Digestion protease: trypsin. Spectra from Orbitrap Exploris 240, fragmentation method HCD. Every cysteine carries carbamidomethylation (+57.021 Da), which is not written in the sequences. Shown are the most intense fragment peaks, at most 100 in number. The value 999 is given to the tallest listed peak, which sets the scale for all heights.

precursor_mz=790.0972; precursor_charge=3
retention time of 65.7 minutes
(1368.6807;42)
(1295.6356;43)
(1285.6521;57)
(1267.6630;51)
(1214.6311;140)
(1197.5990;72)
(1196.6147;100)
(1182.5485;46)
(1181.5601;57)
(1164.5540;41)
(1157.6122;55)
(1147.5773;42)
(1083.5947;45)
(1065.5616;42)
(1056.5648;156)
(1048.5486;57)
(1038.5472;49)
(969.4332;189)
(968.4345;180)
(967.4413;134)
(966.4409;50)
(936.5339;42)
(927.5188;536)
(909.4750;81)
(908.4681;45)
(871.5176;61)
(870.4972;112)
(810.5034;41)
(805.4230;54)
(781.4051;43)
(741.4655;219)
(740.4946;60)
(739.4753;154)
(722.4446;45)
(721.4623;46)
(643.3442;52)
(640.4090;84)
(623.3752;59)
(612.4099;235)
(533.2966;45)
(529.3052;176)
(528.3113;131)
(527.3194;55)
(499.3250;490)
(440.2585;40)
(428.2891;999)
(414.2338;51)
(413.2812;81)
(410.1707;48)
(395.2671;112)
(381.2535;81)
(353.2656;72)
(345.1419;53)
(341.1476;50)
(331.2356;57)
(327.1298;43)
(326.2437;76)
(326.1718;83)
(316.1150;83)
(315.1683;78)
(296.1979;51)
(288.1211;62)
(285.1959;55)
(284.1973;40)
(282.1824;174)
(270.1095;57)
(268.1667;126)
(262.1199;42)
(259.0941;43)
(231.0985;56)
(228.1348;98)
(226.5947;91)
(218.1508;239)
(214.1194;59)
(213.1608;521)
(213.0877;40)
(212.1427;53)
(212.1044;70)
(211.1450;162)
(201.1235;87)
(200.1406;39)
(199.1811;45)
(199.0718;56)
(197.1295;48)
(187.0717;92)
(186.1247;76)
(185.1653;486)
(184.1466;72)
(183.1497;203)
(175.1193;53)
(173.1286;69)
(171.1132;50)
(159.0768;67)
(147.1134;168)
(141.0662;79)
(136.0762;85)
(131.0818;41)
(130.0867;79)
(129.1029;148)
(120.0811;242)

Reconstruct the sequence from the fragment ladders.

The precursor is at m/z 790.0972, its charge is 3+, and its neutral mass is 2367.270 Da.

For the y series, read from the C-terminus and start from water plus a proton (19.018):
y1 147.1134: +128.0956 = K
y2 218.1508: +71.0374 = A
y3 331.2356: +113.0848 = L/I
y4 428.2891: +97.0535 = P
y5 499.3250: +71.0359 = A
y6 612.4099: +113.0849 = L/I
y8 870.4972: +258.0873 = maybe E + E
y9 927.5188: +57.0216 = G
y10 1056.5648: +129.0460 = E
y11 1157.6122: +101.0474 = T
y12 1214.6311: +57.0189 = G
Step from the last y ion to MH+: 1153.65 = an unread stretch

b fragments, read from the N-terminus, starting with one proton (1.007):
b2 213.1608: +212.1535 = a mass that would fit L/I + V
b3 326.2437: +113.0829 = L/I
b4 413.2812: +87.0375 = S
b6 640.4090: +227.1278 = a mass that would fit A + R, or L/I + N, or Q + V
b7 739.4753: +99.0663 = V
b8 810.5034: +71.0281 = A

b 810.5034 plus y 1214.6311 differs from the neutral mass plus two protons by 344.15 = an unread stretch

The steps fix <gap 212.1535>LS<gap 227.1278>VA<gap 344.15>GTEG<gap 258.0873>LAPLAK, where a mass stands for residues that they leave open. Each L may be isoleucine.

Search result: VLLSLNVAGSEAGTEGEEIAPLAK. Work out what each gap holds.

212.1535: VL, 212.152 by calculation
227.1278: LN, 227.127 by calculation
344.15: GSEA, 344.133 by calculation
258.0873: EE, 258.085 by calculation
Its calculated mass is 2367.253 Da, and the precursor gives 2367.270.

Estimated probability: 99%
Peak assignments:
m/z 147.11: y1 +K
m/z 218.15: y2 +A
m/z 331.24: y3 +L
m/z 428.29: y4 +P
m/z 499.33: y5 +A
m/z 612.41: y6 +I
m/z 870.50: y8 +EE
m/z 927.52: y9 +G
m/z 1056.56: y10 +E
m/z 1157.61: y11 +T
m/z 1214.63: y12 +G
m/z 643.34: y13^2 +A
m/z 213.16: b2 +VL
m/z 326.24: b3 +L
m/z 413.28: b4 +S
m/z 640.41: b6 +LN
m/z 739.48: b7 +V
m/z 810.50: b8 +A
m/z 129.10: y1-H2O
m/z 130.09: y1-NH3
m/z 200.14: y2-H2O
m/z 201.12: y2-NH3
m/z 1038.55: y10-H2O
m/z 1196.61: y12-H2O
m/z 1197.60: y12-NH3
m/z 1267.66: y13-H2O
m/z 395.27: b4-H2O
m/z 623.38: b6-NH3
m/z 721.46: b7-H2O
m/z 722.44: b7-NH3
m/z 185.17: a2
m/z 131.08: internal-GT-CO
m/z 141.07: internal-GT-H2O
m/z 159.08: internal-GT
m/z 171.11: internal-VA
m/z 183.15: internal-PL-CO
m/z 186.12: internal-NV-CO
m/z 187.07: internal-EG
m/z 211.15: internal-PL
m/z 213.09: internal-TE-H2O
m/z 214.12: internal-NV
m/z 228.13: internal-LN
m/z 231.10: internal-TE
m/z 259.09: internal-EE
m/z 270.11: internal-SEA-H2O
m/z 282.18: internal-IAP
m/z 288.12: internal-SEA
m/z 315.17: internal-SLN
m/z 316.12: internal-EGE
m/z 345.14: internal-AGSE
m/z 414.23: internal-SLNV